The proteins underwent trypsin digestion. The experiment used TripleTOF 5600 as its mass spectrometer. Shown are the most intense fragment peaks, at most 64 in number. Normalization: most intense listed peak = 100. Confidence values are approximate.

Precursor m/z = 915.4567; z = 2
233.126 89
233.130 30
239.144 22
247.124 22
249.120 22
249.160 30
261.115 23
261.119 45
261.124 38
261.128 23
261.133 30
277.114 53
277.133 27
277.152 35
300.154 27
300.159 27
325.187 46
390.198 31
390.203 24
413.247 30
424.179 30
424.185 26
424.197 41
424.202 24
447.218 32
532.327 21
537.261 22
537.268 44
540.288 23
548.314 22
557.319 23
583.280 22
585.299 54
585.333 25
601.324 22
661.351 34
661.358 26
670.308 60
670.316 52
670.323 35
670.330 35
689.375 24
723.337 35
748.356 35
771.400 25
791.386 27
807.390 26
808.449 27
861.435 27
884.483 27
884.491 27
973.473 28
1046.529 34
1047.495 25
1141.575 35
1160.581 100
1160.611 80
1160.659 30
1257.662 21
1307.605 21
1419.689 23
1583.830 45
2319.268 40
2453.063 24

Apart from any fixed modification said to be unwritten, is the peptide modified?
Modifications to report: none.

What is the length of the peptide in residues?
15 amino acid residues.

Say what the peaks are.
ion	m/z
y2	247.124
a2	249.120
b2	277.114
b3	390.203
b4	447.218
y5	670.308
b9	1047.495
y9	1141.575
b10	1160.611
b11	1257.662

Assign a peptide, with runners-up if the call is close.
FELGLEFPNLPYYID, high, 99%

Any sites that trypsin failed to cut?
None present.